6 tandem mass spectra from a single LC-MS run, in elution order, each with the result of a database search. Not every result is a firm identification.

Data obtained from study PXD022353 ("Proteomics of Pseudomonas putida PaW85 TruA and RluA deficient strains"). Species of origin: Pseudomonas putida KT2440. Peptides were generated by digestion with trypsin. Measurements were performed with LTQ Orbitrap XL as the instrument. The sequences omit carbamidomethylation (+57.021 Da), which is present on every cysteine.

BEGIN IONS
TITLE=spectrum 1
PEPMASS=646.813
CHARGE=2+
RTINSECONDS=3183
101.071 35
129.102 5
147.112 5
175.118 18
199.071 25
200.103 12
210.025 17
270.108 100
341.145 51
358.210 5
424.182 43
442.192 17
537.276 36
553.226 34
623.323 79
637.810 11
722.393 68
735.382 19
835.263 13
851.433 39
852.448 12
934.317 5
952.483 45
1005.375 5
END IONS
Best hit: TN(-nh3)AATEVGAHGGPK (confidence 75%)
Precursor neutral mass: 1291.611 Da
Identified fragments: 270.108 = b3, 623.323 = y7, 722.393 = y8, 341.145 = b4, 952.483 = y10, 424.182 = b5-H2O, 851.433 = y9, 553.226 = b6-H2O, 199.071 = b2, 442.192 = b5, 637.810 = precursor-H2O++, 129.102 = y1-H2O, 147.112 = y1, 358.210 = y4

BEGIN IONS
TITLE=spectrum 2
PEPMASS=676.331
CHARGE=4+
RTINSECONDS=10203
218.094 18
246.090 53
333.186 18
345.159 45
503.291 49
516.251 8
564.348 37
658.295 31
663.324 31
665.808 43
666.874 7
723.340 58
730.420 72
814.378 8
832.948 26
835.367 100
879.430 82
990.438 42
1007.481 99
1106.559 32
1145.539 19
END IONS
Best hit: GTQYHINPTGNFIIGGPVGDCGLTGR via the M+1 peak (confidence 70%); else GTQYHINPTGN(deam)FIIGGPVGDCGLTGR (confidence 15%)
A deamidated peptide is hard to tell from a heavier isotope of the unmodified one.
Taxon: Pseudomonas putida | Precursor neutral mass: 2701.295 Da (M+1 peak)
Identified fragments (first sequence): 835.367 = y8, 503.291 = y5, 665.808 = b12++, 663.324 = y6, 1145.539 = y12, 333.186 = y3, 814.378 = b7, 516.251 = y10++

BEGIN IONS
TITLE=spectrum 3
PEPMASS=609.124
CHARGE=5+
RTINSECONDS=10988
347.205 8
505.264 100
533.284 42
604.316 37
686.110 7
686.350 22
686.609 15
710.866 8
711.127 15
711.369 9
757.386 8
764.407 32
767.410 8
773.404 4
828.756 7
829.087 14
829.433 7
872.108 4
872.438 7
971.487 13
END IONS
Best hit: SLVKEPNRELFVDWRPYLGHAWTAR via the M+1 peak (confidence 90%)
Modified residues: none | Elemental formula: C141H210N40O36 | Taxon: Pseudomonas putida | Precursor neutral mass: 3040.584 Da (M+1 peak)
Identified fragments: 505.264 = y12+++, 533.284 = y4, 604.316 = y5, 764.407 = b13++, 829.087 = y20+++ M+1, 757.386 = y12++, 767.410 = b19+++, 347.205 = y3, 828.756 = y20+++

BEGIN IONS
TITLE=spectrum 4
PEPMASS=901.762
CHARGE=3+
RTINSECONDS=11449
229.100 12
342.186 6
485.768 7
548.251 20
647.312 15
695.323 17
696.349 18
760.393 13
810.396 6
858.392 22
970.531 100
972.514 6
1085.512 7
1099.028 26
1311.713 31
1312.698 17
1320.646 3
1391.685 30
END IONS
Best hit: TTMTAPGSVHTDLAAYNLYFGMGQR via the M+1 peak (confidence 60%)
Precursor neutral mass: 2702.264 Da (M+1 peak)
Identified fragments: 1099.028 = y20++, 858.392 = y7, 548.251 = y5, 695.323 = y6, 1085.512 = y9, 342.186 = y3-H2O

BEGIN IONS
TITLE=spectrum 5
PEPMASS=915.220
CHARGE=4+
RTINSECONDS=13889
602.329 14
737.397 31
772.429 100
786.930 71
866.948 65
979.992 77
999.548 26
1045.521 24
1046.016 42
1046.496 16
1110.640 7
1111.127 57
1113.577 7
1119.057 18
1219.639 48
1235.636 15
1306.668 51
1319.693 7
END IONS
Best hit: HQAQLAADRGAQLLVCPEMFLSGYNIGLAQVER via the M+2 peak (confidence 90%)
Modified residues: only the fixed ones | Elemental formula: C159H255N47O48S2 | Taxon: Pseudomonas putida | Precursor neutral mass: 3656.851 Da (M+2 peak)
Identified fragments: 772.429 = y7, 979.992 = b18++, 786.930 = b15++, 866.948 = b16++, 1306.668 = y12, 1219.639 = y11, 1046.016 = b19++ M+1, 737.397 = b14++, 999.548 = y9, 1045.521 = b19++, 1119.057 = b20++, 602.329 = y5

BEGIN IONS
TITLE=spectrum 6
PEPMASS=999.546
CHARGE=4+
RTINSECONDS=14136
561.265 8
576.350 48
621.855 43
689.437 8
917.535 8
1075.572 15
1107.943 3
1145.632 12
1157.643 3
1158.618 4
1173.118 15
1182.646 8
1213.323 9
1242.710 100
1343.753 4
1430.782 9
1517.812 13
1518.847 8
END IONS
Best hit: AGEVGFIIASIKDIHGAPVGDTLTLSSTPEVEVLPGFKK via the M+2 peak (confidence 60%)
Precursor neutral mass: 3994.155 Da (M+2 peak)
Identified fragments: 1242.710 = y11, 576.350 = y5, 621.855 = y11++, 1173.118 = b24-H2O++, 1517.812 = y14, 1430.782 = y13, 561.265 = b6, 689.437 = y6, 917.535 = y8, 1343.753 = y12, 1157.643 = y22++